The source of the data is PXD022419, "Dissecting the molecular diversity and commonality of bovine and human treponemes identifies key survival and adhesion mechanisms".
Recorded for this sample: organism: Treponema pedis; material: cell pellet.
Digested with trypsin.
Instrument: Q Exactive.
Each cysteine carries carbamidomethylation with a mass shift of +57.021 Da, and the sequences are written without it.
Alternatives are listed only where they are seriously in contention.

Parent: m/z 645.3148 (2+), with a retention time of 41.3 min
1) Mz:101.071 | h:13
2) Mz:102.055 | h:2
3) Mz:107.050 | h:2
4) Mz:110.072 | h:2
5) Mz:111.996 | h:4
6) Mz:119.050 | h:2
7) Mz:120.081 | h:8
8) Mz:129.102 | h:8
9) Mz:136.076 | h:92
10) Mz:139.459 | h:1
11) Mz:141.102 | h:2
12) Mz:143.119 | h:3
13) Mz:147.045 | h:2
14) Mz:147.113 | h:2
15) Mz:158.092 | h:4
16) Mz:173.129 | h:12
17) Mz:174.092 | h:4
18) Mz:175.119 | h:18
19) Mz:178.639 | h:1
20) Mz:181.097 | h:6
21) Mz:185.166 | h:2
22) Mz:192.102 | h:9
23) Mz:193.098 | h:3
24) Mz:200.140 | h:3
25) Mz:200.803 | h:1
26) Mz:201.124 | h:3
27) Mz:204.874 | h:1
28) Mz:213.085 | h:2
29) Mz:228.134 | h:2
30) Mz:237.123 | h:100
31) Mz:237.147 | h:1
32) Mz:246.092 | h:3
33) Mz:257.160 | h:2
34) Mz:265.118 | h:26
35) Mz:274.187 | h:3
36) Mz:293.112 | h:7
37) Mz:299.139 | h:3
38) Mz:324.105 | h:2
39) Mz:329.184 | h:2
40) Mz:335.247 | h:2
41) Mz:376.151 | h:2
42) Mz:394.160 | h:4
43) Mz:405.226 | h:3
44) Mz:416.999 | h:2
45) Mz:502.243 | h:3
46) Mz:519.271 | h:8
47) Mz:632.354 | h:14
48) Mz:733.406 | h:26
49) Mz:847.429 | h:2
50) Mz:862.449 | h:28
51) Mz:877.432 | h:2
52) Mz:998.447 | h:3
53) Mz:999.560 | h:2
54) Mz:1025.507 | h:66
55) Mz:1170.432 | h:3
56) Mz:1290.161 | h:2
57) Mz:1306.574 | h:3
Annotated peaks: 175.119 y1 +R, 274.187 y2 +V, 405.226 y3 +M, 519.271 y4 +N, 632.354 y5 +I, 733.406 y6 +T, 862.449 y7 +E, 1025.507 y8 +Y, 265.118 b2 +TY, 158.092 y1-NH3, 257.160 y2-NH3, 502.243 y4-NH3, 237.123 a2, 200.140 int IN-CO, 228.134 int IN, 246.092 int NM, 293.112 int YE, 329.184 int TIN, 376.151 int YET-H2O, 394.160 int YET, 102.055 immonium E, 136.076 immonium Y
Peptide call: TYYETINMVR
Estimated confidence: near certain, 99%
Also possible: nothing close
Precursor error: +2.2 ppm
Matched intensity: 78%
Residues the ladder does not order: T1-Y2